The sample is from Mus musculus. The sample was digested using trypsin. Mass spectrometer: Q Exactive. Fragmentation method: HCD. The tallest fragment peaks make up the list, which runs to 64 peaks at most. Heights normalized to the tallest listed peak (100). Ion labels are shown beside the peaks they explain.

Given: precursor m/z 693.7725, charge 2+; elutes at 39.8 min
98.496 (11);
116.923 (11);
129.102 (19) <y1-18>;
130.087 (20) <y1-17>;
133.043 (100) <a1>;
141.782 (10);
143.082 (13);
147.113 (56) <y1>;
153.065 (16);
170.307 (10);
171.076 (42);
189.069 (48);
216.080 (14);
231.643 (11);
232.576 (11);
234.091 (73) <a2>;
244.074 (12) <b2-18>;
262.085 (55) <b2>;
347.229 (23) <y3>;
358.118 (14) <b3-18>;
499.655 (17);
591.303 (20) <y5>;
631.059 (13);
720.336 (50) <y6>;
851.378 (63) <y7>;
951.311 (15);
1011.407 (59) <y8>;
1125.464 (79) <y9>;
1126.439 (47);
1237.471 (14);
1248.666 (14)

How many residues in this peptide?
Residue count: 11.

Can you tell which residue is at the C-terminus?
Residue: lysine (K).

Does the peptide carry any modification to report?
Yes, the peptide bears carbamidomethylation on C1 and carbamidomethylation on C4.

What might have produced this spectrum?
C[Carbamidomethyl]TNC[Carbamidomethyl]MEDETVK [near certain]